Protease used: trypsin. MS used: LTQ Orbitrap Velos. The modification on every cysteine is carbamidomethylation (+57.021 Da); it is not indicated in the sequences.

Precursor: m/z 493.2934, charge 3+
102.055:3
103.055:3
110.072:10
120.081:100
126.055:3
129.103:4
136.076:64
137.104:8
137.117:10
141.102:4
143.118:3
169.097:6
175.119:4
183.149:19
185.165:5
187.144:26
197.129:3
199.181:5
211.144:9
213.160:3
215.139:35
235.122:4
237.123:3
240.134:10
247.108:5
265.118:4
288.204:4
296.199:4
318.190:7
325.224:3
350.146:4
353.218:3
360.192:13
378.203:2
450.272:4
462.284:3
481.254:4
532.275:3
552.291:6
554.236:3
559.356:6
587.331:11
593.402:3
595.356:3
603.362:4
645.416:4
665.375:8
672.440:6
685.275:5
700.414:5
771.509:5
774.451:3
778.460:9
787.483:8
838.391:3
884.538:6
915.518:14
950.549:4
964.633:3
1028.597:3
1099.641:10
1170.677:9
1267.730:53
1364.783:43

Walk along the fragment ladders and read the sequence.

From precursor m/z 493.2934 and charge 3+, the neutral mass comes to 1476.858 Da.

In the y series, reading runs from the C-terminus and begins at water plus a proton (19.018):
y2 318.190: +299.172 = tentatively L/I + W, order unknown
y3 481.254: +163.064 = Y
y4 552.291: +71.037 = A
y5 665.375: +113.084 = L/I
y6 778.460: +113.085 = L/I
y7 915.518: +137.058 = H
y8 1028.597: +113.079 = L/I
y9 1099.641: +71.044 = A
y10 1170.677: +71.036 = A
y11 1267.730: +97.053 = P
y12 1364.783: +97.053 = P
Mass difference, last y ion to MH+: 113.08 = L/I

b ladder (N-terminus first), start = proton (1.007):
b2 211.144: +210.137 = tentatively L/I + P, order unknown
b 450.272: +239.128 = residues not identified by this step
b 700.414: +250.142 = tentatively H + L/I, order unknown

From these steps alone: LPPAALHLLAY<gap 299.172>. Leu and Ile weigh the same, so both are written L.

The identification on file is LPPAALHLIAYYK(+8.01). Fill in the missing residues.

- YK(+8.01): calculated 299.172, observed 299.172
Its calculated mass is 1476.858 Da, and the precursor gives 1476.858.

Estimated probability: 0.99
Fragment matches: 318.190 is y2, 481.254 is y3, 552.291 is y4, 665.375 is y5, 778.460 is y6, 915.518 is y7, 1028.597 is y8, 1099.641 is y9, 1170.677 is y10, 1267.730 is y11, 1364.783 is y12, 211.144 is b2, 450.272 is b5, 700.414 is b7, 137.117 is y1-18, 183.149 is a2, 141.102 is PA-28 internal, 169.097 is PA internal, 240.134 is PAA internal, 353.218 is PAAL internal, 587.331 is PPAALH internal, 603.362 is PAALHL internal, 110.072 is imm(H), 136.076 is imm(Y)